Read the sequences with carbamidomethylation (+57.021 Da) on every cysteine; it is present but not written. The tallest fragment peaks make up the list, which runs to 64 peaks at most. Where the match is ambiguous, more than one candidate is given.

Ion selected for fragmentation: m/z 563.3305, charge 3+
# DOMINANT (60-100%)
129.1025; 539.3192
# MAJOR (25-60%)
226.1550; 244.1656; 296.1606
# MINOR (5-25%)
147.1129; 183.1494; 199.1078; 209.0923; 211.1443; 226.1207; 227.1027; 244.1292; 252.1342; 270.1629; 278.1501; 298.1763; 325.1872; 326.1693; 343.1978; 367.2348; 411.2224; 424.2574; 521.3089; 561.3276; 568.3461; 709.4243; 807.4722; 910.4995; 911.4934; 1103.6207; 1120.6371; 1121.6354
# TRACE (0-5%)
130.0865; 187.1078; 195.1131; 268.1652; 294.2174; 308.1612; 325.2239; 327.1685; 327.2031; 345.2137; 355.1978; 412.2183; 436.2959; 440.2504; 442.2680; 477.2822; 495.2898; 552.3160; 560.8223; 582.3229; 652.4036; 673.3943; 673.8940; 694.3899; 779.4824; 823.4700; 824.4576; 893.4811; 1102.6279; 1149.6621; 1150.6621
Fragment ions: 147.1129 (y1), 244.1656 (y2), 345.2137 (y3), 442.2680 (y4), 539.3192 (y5), 270.1629 (y5^2+), 652.4036 (y6), 709.4243 (y7), 823.4700 (y8), 910.4995 (y9), 1120.6371 (y11), 560.8223 (y11^2+), 673.3943 (y13^2+), 244.1292 (b2), 343.1978 (b3), 440.2504 (b4), 568.3461 (b5), 1149.6621 (b11), 129.1025 (y1-H2O), 130.0865 (y1-NH3), 226.1550 (y2-H2O), 327.2031 (y3-H2O), 424.2574 (y4-H2O), 521.3089 (y5-H2O), 893.4811 (y9-NH3), 1102.6279 (y11-H2O), 226.1207 (b2-H2O), 227.1027 (b2-NH3), 325.1872 (b3-H2O), 326.1693 (b3-NH3), 183.1494 (int(PI-CO)), 195.1131 (int(PP)), 199.1078 (int(PT)), 211.1443 (int(PI)), 268.1652 (int(GLP)), 278.1501 (int(PPT-H2O)), 296.1606 (int(PPT)), 298.1763 (int(PIS)), 325.2239 (int(VPK)), 412.2183 (int(PISN)), 582.3229 (int(PISNGL)), 673.8940 (y13^2+ isotope), 1121.6354 (y11 isotope), 1150.6621 (b11 isotope)
Proposed peptides: {"KDVPKPISNGLPPTPK": "very high"}
Molecular formula: C77H130N20O22; Calculated monoisotopic mass: 1686.9669 Da; Error: +1.7 ppm; Explained intensity: 85%; Bonds covered: 13 of 15; Taxon: Homo sapiens; Order not fixed by the main ion series: K1-D2, P6-I7

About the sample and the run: The specimen is from Homo sapiens. The peptides come from proteins digested with trypsin. Dissociation method: HCD.